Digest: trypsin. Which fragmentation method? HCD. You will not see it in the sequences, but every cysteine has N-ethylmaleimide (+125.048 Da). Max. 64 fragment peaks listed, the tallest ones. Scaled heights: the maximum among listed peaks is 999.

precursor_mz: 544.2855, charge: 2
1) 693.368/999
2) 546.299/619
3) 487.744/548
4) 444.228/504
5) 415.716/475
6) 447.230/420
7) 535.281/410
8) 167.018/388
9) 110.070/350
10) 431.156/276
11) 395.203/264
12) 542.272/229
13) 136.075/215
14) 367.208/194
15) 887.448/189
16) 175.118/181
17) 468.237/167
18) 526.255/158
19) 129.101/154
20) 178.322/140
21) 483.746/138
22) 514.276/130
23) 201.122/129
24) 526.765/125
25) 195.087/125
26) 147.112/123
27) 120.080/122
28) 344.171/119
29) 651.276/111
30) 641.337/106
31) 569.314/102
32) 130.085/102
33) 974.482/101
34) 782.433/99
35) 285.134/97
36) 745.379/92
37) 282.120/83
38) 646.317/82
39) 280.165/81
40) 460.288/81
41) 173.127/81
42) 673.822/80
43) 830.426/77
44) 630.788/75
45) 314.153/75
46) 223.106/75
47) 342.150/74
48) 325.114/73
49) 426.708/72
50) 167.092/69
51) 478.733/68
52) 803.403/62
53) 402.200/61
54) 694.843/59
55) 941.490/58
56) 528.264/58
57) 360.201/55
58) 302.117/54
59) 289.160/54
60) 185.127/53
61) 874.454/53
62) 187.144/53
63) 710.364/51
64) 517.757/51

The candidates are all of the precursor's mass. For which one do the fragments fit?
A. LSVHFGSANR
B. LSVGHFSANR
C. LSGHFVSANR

C, sequence LSGHFVSANR. Matched ions (b and y): 10 for A, 10 for B and 16 for C.

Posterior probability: 99%
Annotated peaks:
| m/z | ion |
|---|---|
| 110.07 | immonium H |
| 120.08 | immonium F |
| 167.09 | internal GH-CO |
| 173.13 | a2 |
| 175.12 | y1 |
| 195.09 | internal GH |
| 201.12 | b2 |
| 282.12 | internal SGH |
| 285.13 | internal HF |
| 289.16 | y2 |
| 360.20 | y3 |
| 367.21 | a4 |
| 395.20 | b4 |
| 415.72 | y7^2 |
| 444.23 | y8^2 |
| 447.23 | y4 |
| 478.73 | y9-H2O^2 |
| 487.74 | y9^2 |
| 514.28 | a5 |
| 535.28 | precursor-H2O^2 |
| 542.27 | b5 |
| 546.30 | y5 |
| 641.34 | b6 |
| 693.37 | y6 |
| 710.36 | b7-H2O |
| 830.43 | y7 |
| 887.45 | y8 |
| 974.48 | y9 |